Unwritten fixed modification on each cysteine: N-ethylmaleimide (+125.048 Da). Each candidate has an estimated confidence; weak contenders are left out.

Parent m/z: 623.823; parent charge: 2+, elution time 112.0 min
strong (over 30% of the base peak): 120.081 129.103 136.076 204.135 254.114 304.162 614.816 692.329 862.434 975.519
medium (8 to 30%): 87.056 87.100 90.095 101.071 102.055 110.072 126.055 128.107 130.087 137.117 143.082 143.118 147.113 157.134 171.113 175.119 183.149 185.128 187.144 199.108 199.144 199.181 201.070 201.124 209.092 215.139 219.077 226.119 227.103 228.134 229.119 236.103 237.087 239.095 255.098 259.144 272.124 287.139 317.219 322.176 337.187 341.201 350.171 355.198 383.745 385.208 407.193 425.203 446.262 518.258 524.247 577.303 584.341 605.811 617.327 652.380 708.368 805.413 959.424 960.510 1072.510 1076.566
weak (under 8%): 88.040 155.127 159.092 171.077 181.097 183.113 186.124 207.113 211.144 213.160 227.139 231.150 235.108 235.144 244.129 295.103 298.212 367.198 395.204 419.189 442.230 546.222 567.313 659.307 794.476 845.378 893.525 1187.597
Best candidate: (ac)-QTLGLDMELGK (confidence 90%)
Mods: acetylation on the N-terminus
Calculated mass: 1245.6275 Da
Explained intensity: 40%
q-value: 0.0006
Measured neutral mass: 1245.631 Da
Peak labels:
- y1, 147.113
- y2, 204.135
- y3, 317.219
- y4, 446.262
- y5, 577.303
- y6, 692.329
- y7, 805.413
- y8, 862.434
- y9, 975.519
- y10, 1076.566
- b1, 171.077
- b2, 272.124
- b3, 385.208
- b4, 442.230
- y1-H2O, 129.103
- y1-NH3, 130.087
- y2-H2O, 186.124
- b2-H2O, 254.114
- b2-NH3, 255.098
- b3-H2O, 367.198
- b4-NH3, 425.203
- a1, 143.082
- a2, 244.129
- precursor-H2O 2+, 614.816
- immonium D, 88.040
- immonium Q, 101.071
- immonium E, 102.055

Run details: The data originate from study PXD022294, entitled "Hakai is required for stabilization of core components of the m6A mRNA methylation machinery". Species: Drosophila melanogaster. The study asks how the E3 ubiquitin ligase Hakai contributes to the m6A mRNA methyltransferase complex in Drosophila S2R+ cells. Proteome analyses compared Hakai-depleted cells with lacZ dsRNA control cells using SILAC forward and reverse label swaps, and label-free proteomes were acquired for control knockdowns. Sample conditions: strain: S2R+; material: cells; silac mix: Hakai knockdown (heavy) vs lacZ control knockdown (light), forward. Proteins were digested with trypsin. For these measurements the instrument was Q Exactive Plus and fragmentation was done by HCD.